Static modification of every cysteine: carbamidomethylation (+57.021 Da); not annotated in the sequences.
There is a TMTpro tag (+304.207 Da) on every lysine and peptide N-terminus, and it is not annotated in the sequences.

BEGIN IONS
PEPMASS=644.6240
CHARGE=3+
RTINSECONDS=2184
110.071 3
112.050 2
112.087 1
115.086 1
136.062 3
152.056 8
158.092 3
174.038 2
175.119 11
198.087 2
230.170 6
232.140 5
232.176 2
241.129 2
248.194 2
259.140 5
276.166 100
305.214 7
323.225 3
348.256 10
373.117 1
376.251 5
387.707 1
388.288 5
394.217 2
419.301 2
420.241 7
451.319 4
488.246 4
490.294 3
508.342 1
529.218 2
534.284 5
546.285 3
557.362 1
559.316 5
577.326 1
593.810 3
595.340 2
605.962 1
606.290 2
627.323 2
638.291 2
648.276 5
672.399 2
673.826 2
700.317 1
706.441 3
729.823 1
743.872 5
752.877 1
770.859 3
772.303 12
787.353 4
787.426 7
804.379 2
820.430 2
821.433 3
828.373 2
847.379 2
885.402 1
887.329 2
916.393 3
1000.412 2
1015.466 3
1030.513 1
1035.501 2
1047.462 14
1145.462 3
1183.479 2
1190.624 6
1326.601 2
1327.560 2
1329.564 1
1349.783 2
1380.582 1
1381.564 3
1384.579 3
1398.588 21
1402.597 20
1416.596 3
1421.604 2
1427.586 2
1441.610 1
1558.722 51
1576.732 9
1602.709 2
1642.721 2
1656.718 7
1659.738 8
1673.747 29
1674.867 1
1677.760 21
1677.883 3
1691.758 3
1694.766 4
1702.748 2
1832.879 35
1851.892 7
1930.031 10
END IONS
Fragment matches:
* 175.12 = y1
* 276.17 = y2
* 488.25 = y4
* 648.28 = y5
* 804.38 = y6
* 1047.46 = y8
* 638.29 = y10^2
* 376.25 = b1
* 490.29 = b2
* 885.40 = b5
* 158.09 = y1-NH3
* 259.14 = y2-NH3
* 787.35 = y6-NH3
* 916.39 = y7-NH3
* 1145.46 = y9-NH3
* 729.82 = y12-H3PO4^2
* 559.32 = b3-H3PO4
* 672.40 = b4-H3PO4
* 787.43 = b5-H3PO4
* 1030.51 = b7-H3PO4
* 593.81 = b8-H3PO4^2
* 1427.59 = b9-NH3
* 673.83 = b9-H3PO4^2
* 1558.72 = b11-H3PO4
* 348.26 = a1
* 373.12 = int CPD
* 529.22 = int RCPD
* 112.09 = imm. R-NH3
* 305.21 = tag ion
Call: ANS(ph)LDNERCPDTR - 99%
PTMs: phosphorylation on S3; Formula: C67[13C]7H124N23[15N]2O31PS; Monoisotopic mass: 1930.8529 Da; Precursor error: -1.4 ppm; Share of listed intensity explained: 44%; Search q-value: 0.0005; Source protein: Phosphofurin acidic cluster sorting protein 2 (Pacs2, Q3V3Q7); Location: 422-434; Residues whose order the peaks leave open: L4-D5, N6-E7, P10-D11

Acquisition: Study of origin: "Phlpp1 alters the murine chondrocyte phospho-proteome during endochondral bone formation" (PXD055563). Sample organism: Mus musculus. Experimental condition: material: chondrocytes; extract: phosphopeptide enriched (Fe-NTA); fraction: 02. Proteins were digested with trypsin. Source instrument: Orbitrap Fusion Lumos.